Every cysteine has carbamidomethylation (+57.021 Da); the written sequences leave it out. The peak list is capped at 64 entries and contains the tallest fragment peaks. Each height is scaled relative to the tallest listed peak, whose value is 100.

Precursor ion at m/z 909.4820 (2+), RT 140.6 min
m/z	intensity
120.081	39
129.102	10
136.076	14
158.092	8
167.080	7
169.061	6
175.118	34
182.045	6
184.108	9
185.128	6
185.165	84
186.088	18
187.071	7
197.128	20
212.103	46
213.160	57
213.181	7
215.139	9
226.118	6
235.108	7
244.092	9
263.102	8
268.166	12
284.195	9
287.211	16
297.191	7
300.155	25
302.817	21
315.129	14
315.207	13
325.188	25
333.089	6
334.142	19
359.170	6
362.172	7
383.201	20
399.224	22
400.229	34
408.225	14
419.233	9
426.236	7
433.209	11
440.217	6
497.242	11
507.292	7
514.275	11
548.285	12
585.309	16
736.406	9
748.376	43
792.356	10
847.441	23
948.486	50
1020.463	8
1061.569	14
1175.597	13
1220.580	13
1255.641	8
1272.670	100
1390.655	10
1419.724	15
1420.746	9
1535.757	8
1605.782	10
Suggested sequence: VIADFPNITVYANPQR (0.99)
Chemical formula: C83H128N22O24
Monoisotopic mass: 1816.9472 Da
Precursor mass error: +1.2 ppm
Explained intensity: 74%
Bonds covered: 13 of 15
Protein: Oxidoreductase (PMI1302, B4EVZ3)
Species: Proteus mirabilis
Fragment annotation: {"120.081": "imm. F", "136.076": "imm. Y", "158.092": "y1-NH3", "175.118": "y1", "184.108": "PN-CO internal", "185.128": "IA internal", "185.165": "a2", "186.088": "AN internal", "187.071": "AD internal", "197.128": "IT-H2O internal", "212.103": "PN internal", "213.160": "b2", "215.139": "IT internal", "226.118": "PQ internal", "235.108": "YA internal", "263.102": "DF internal", "284.195": "b3", "300.155": "IAD internal", "325.188": "PNI internal", "359.170": "FPN internal", "383.201": "y3-NH3", "399.224": "b4", "400.229": "y3", "426.236": "PNIT internal", "497.242": "y4-NH3", "514.275": "y4", "585.309": "y5", "748.376": "y6", "847.441": "y7", "948.486": "y8", "1061.569": "y9", "1175.597": "y10", "1255.641": "y11-NH3", "1272.670": "y11", "1419.724": "y12", "1605.782": "y14"}

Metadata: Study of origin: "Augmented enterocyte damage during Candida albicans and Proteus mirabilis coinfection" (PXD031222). Species listed for the study: Candida albicans and Proteus mirabilis HI4320. Experimental condition: strain: HI4320; medium: KBM cell culture medium; treatment: none (unconditioned medium); time: 5 h. Digestion: trypsin. The experiment used Q Exactive HF as its mass spectrometer.